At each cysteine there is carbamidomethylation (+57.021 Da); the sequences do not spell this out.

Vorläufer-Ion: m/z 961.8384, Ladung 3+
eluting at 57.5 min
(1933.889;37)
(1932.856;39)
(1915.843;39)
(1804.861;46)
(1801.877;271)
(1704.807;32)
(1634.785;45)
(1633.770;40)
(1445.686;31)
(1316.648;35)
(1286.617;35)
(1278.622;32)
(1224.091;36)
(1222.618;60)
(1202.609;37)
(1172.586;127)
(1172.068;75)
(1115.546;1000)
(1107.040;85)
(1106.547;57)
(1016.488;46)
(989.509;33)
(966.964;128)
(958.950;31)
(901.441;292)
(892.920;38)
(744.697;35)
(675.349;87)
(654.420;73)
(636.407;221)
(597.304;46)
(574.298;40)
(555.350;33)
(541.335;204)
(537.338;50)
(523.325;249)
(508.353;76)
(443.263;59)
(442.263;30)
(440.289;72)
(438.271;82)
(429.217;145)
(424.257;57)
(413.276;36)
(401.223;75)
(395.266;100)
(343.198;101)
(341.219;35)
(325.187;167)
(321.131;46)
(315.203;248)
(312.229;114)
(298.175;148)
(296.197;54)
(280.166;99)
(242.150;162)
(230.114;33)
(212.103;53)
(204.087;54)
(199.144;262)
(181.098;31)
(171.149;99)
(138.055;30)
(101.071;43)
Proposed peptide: VVIQTIPTVMPASTEN[+0.9840]GDKITMQPAKI
Reliability: fair
Alternatives: VVIQTIPTVMPASTENGDKITMQ[+0.9840]PAKI - speculative
Protein: ETS-related transcription factor Elf-2 (ELF2, Q15723); Location: 433-459
Explained peaks for the leading candidate: 1115.546 = y21^2, 901.441 = y17^2, 1801.877 = y17, 199.144 = b2, 523.325 = b5-H2O, 636.407 = b6-H2O, 541.335 = b5, 325.187 = int IQT-H2O, 242.150 = int IQ, 298.175 = int PTV, 429.217 = int PTVM, 966.964 = y18^2, 312.229 = b3, 343.198 = int IQT, 171.149 = a2, 280.166 = int PTV-H2O, 1107.040 = y21-NH3^2, 654.420 = b6, 440.289 = b4, 1222.618 = y23^2, 1106.547 = y21-H2O^2, 212.103 = int QT-H2O, 597.304 = int PTVMPA, 1016.488 = y19^2, 1634.785 = y15 13C, 101.071 = Q immonium, 1633.770 = y15, 892.920 = y17-NH3^2, 341.219 = int VIQ, 230.114 = int QT, 1704.807 = y16, 442.263 = y8-H2O^2

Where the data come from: This sample is of Homo sapiens origin. MS2 fragmentation method: HCD.